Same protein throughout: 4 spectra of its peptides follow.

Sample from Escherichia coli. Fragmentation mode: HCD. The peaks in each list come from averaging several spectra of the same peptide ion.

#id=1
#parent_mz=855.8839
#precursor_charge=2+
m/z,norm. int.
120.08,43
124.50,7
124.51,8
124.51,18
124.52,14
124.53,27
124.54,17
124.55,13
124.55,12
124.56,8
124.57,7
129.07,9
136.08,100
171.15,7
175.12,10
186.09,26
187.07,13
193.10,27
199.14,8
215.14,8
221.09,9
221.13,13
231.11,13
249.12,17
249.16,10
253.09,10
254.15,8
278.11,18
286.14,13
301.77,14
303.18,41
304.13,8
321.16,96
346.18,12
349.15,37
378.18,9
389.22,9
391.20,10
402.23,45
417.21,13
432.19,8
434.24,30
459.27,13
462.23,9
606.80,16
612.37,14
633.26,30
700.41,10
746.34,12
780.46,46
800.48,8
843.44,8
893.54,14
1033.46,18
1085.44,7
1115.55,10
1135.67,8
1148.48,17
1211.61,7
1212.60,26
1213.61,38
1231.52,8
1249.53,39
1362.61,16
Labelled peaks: 120.08 [immonium F]; 129.07 [b2]; 136.08 [immonium Y]; 186.09 [b3]; 278.11 [int GGY]; 321.16 [a4]; 349.15 [b4]; 391.20 [int GGYL]; 434.24 [a5]; 462.23 [b5]; 633.26 [y5]; 746.34 [y6]; 1033.46 [y9]; 1148.48 [y10]; 1231.52 [y11-H2O]; 1249.53 [y11]; 1362.61 [y12]
Candidates:
1) AGGYLTDGTELHDTNF | 0.99

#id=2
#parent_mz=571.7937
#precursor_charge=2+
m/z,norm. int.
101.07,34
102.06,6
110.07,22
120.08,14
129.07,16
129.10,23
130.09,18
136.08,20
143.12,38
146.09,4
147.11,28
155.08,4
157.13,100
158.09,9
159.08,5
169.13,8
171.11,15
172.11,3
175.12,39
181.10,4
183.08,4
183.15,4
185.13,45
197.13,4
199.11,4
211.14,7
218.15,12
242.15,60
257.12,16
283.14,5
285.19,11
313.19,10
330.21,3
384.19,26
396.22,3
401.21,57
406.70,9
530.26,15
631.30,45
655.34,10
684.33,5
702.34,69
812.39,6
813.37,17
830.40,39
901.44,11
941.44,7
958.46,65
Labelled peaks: 101.07 [immonium Q]; 102.06 [immonium E]; 129.07 [int GA]; 143.12 [int LG-CO]; 157.13 [a2]; 158.09 [y1-NH3]; 171.11 [int LG]; 175.12 [y1]; 185.13 [b2]; 242.15 [b3]; 257.12 [int GAQ]; 285.19 [a4]; 313.19 [b4]; 384.19 [y3-NH3]; 401.21 [y3]; 406.70 [y7-H2O++]; 530.26 [y4]; 631.30 [y5]; 684.33 [y6-H2O]; 702.34 [y6]; 812.39 [y7-H2O]; 813.37 [y7-NH3]; 830.40 [y7]; 901.44 [y8]; 941.44 [y9-NH3]; 958.46 [y9]
Candidates:
1) ALGAQATEPER | 0.99

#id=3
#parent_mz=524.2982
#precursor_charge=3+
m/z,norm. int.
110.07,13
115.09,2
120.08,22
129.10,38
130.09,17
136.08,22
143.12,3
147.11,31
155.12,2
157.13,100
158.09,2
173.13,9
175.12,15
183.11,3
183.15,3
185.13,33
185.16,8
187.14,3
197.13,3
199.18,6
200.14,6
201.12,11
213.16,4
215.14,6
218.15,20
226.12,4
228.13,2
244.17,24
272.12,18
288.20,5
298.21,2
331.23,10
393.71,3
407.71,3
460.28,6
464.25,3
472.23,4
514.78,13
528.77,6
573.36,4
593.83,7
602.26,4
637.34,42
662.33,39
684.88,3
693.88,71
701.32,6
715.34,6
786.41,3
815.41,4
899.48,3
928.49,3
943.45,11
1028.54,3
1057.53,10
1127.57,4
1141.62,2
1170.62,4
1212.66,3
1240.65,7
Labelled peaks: 129.10 [y1-H2O]; 130.09 [y1-NH3]; 147.11 [y1]; 157.13 [a2]; 185.13 [b2]; 185.16 [int VI-CO]; 200.14 [y2-H2O]; 201.12 [y2-NH3]; 213.16 [int VI]; 218.15 [y2]; 298.21 [b3]; 331.23 [y3]; 460.28 [y4]; 573.36 [y5]; 593.83 [y11++]; 637.34 [y12++]; 684.88 [y13-H2O++]; 693.88 [y13++]; 1212.66 [a12]; 1240.65 [b12]
Candidates:
1) AIISGRGDEVIELAK | 0.99

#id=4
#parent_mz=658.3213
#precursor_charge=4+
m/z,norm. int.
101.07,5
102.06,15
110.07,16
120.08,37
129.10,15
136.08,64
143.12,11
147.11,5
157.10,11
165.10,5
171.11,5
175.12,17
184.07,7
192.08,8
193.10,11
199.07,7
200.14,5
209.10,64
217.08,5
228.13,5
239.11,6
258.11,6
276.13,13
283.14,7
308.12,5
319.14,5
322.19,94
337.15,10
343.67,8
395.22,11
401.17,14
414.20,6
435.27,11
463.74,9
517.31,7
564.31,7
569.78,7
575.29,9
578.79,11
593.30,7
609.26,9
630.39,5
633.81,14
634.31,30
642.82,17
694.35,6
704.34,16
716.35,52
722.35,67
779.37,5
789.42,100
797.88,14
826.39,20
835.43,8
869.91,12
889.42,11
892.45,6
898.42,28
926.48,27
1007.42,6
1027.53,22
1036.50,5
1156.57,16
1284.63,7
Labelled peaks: 101.07 [immonium Q]; 102.06 [immonium E]; 110.07 [immonium H]; 120.08 [immonium F]; 136.08 [immonium Y]; 143.12 [int IG-CO]; 171.11 [int IG]; 175.12 [y1]; 199.07 [int SE-H2O]; 209.10 [b2]; 217.08 [int SE]; 239.11 [int TH]; 258.11 [int QE]; 276.13 [int FQ]; 308.12 [int SGY]; 322.19 [b3]; 395.22 [y6++]; 401.17 [int PSSE]; 435.27 [y3]; 463.74 [y7++]; 564.31 [y4]; 569.78 [y9-H2O++]; 575.29 [b6-H2O]; 578.79 [y9++]; 593.30 [b6]; 633.81 [y10-H2O++]; 634.31 [y10-NH3++]; 642.82 [y10++]; 694.35 [a7]; 704.34 [b7-H2O]; 716.35 [y11++]; 722.35 [b7]; 789.42 [y6]; 797.88 [y12++]; 826.39 [y13++]; 835.43 [b8]; 869.91 [y14++]; 889.42 [y15-H2O++]; 892.45 [b9]; 898.42 [y15++]; 926.48 [y7]; 1027.53 [y8]; 1036.50 [b11]; 1156.57 [y9]; 1284.63 [y10]
Candidates:
1) AHIPSSEIGSGYFQETHPQELFR | 0.99

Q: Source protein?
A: Pyruvate dehydrogenase [ubiquinone] (poxB, P07003).

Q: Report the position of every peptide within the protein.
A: AHIPSSEIGSGYFQETHPQELFR (100-122), ALGAQATEPER (415-425), AGGYLTDGTELHDTNF (472-487), AIISGRGDEVIELAK (553-567).

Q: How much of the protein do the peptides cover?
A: 65 of 572 residues (11%).